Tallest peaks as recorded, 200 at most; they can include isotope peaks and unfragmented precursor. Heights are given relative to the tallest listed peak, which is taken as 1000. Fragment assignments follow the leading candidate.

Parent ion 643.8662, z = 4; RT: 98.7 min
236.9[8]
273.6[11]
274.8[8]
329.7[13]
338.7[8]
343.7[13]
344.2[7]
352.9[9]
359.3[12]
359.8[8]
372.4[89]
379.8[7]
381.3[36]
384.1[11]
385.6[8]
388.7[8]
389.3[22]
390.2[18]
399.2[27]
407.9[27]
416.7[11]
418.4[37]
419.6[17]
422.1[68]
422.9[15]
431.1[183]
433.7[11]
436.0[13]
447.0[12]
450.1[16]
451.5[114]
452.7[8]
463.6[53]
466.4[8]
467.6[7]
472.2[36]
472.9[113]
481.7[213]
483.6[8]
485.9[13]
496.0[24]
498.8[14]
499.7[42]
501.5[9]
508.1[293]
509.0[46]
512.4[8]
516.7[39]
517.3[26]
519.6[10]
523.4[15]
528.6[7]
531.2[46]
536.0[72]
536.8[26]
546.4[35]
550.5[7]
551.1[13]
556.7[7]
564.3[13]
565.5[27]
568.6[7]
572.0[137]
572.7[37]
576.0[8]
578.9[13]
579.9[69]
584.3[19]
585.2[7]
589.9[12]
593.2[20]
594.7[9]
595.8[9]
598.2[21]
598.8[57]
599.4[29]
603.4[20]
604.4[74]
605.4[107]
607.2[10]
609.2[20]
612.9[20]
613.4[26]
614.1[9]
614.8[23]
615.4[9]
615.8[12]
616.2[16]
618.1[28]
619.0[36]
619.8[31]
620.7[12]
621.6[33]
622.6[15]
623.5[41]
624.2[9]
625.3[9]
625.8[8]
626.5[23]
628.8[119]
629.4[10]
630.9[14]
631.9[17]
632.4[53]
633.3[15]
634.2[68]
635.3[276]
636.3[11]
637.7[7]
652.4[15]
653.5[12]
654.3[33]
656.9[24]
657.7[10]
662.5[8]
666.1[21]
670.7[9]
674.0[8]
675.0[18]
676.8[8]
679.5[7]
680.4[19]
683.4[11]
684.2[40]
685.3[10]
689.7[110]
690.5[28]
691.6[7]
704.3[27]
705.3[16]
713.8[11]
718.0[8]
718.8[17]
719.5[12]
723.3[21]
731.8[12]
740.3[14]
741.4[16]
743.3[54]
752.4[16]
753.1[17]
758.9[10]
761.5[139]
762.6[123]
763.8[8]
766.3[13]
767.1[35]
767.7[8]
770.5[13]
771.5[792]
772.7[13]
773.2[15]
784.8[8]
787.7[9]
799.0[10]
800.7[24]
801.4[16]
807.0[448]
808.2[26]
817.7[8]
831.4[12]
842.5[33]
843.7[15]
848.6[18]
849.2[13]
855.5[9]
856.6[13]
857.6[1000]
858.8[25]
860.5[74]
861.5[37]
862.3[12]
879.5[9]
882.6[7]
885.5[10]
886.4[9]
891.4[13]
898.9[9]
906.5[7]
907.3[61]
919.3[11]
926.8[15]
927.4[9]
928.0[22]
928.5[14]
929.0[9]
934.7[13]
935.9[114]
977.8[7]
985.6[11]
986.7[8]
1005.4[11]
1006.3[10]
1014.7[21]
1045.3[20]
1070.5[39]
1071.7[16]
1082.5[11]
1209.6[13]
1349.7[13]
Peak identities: 389.3 y3, 418.4 b1, 481.7 b7++, 546.4 b2, 572.0 y16+++, 604.4 y11++, 605.4 y5, 689.7 y13++, 761.5 b5, 842.5 b6-H2O, 860.5 b6, 861.5 b6 isotope, 928.0 b16++, 1070.5 y10, 1071.7 y10 isotope
Match: [TMTpro]-LQGTGVTAYAVHPGVVLSEITR
Est. probability: 99%
Alternatives: none close
Mods: a TMTpro tag on the N-terminus
Formula: C109[13C]7H191N29[15N]2O34
Theoretical neutral mass: 2571.4345 Da
Cleavages seen: 11 of 21
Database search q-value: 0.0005
Species: Mus musculus
Measured neutral mass: 2571.436 Da

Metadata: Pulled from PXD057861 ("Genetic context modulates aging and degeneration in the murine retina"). Organism(s): Mus musculus. The sample: material: retina; mixed conditions: nine mouse strains at 4, 12 and 18 months, both sexes, plus pooled carrier channel. Cleavage enzyme: trypsin. Instrument: Orbitrap Eclipse (fragmentation by CID). Fragment masses are of low resolution, good to about 0.5 m/z.